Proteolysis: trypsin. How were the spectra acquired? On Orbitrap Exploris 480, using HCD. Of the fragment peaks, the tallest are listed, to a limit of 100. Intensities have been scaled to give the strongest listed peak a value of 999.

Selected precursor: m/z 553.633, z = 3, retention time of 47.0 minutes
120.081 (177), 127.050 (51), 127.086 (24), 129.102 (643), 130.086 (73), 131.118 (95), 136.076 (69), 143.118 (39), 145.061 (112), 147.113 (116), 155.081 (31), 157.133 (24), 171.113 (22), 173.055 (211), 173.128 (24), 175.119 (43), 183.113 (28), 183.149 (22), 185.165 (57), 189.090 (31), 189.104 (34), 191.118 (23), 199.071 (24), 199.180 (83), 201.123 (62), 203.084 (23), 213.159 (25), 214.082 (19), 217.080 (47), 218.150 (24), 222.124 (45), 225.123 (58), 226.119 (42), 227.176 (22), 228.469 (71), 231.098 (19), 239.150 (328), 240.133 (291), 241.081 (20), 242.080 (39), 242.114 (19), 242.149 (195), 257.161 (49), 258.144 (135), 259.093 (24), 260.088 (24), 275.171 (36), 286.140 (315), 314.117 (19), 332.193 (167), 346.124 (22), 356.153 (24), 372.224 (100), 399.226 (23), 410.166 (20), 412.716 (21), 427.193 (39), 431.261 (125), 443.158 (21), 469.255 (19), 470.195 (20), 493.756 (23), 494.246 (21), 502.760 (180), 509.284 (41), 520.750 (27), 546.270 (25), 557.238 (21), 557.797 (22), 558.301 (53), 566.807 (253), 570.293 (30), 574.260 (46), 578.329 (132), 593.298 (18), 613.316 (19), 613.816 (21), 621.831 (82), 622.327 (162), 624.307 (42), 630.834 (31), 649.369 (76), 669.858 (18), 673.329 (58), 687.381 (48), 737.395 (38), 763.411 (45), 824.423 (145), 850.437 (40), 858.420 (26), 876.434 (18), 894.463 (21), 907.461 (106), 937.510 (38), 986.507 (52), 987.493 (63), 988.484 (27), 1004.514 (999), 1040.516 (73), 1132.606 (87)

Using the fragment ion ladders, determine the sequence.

Taking the precursor at m/z 553.633 with its charge of 3+, we get a neutral mass of 1657.877 Da.

Series: y; read from: C-terminus; start: water plus a proton (19.018):
y1 147.113: +128.095 = K
y2 218.150: +71.037 = A
y3 275.171: +57.021 = G
y4 332.193: +57.022 = G
y5 431.261: +99.068 = V
y6 578.329: +147.068 = F
y7 649.369: +71.040 = A
y8 763.411: +114.042 = N
y9 850.437: +87.026 = S
y10 907.461: +57.024 = G
y11 1004.514: +97.053 = P
y12 1132.606: +128.092 = K
Delta (MH+ - last y): 526.28 = an unread stretch

b series | from N-terminus | start H+ (1.007):
b2 173.055: +172.048 = possibly D + G
b3 286.140: +113.085 = L/I
b4 399.226: +113.086 = L/I

The complement of y 1132.606 lies 128.06 from b 399.226: Q

So far the sequence reads <gap 172.048>LLQKPGSNAFVGGAK, with masses in place of the unread parts. L stands for leucine or isoleucine, which have the same mass.

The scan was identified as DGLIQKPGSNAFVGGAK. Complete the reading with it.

DG weighs 172.048, for the gap of 172.048.
Peptide mass: 1657.879 Da (calculated).

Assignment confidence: confident, 99%
Annotation:
1004.51,y11
129.10,y1-H2O
286.14,b3
566.81,y12++
173.06,b2
242.15,internal-IQ
502.76,y11++
120.08,immonium F
332.19,y4
622.33,y13-NH3++
258.14,a3
578.33,y6
431.26,y5
147.11,y1
145.06,a2
907.46,y10
1132.61,y12
199.18,internal-LI-CO
621.83,y13-H2O++
649.37,y7
130.09,y1-NH3
987.49,y11-NH3
201.12,y2-NH3
558.30,y12-NH3++
986.51,y11-H2O
257.16,y3-H2O
687.38,y14++
574.26,internal-PGSNAF
763.41,y8
850.44,y9
143.12,internal-GL-CO
427.19,internal-PGSNA
275.17,y3
155.08,internal-PG
630.83,y13++
218.15,y2
127.09,internal-PG-CO
399.23,b4
493.76,y11-H2O++
227.18,internal-LI
557.80,y12-H2O++
171.11,internal-GL
494.25,y11-NH3++
242.11,internal-PGS
Likely co-fragmented peptide: DGSEEVCLSIDHPQK (3+), giving b3 260.09, y3 372.22, y4 509.28, y5 624.31, y6 737.40, y7 824.42, y8 937.51, y9 1040.52